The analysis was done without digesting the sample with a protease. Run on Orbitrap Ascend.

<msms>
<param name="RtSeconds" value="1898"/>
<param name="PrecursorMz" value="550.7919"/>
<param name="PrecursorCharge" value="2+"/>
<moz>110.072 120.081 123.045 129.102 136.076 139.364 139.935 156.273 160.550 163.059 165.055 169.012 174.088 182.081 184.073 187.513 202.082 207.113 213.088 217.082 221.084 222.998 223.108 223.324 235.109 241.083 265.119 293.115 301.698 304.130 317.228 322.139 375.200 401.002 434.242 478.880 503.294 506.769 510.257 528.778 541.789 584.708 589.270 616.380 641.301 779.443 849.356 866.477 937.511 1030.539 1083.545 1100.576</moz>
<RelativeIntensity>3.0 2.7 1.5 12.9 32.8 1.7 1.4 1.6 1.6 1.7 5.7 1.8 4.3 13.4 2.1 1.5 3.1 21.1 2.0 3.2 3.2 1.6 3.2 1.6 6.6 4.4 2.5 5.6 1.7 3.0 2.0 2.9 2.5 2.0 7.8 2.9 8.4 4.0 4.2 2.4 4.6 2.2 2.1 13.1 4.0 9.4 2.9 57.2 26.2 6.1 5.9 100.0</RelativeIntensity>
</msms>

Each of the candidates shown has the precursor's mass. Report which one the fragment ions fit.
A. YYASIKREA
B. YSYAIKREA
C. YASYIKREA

Candidate C.

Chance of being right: 0.99
Annotated peaks: 136.076 -> immonium Y, 207.113 -> a2, 235.109 -> b2, 304.130 -> b3-H2O, 322.139 -> b3, 375.200 -> y3, 503.294 -> y4, 541.789 -> parent-H2O(2+), 616.380 -> y5, 779.443 -> y6, 866.477 -> y7, 937.511 -> y8, 1100.576 -> parent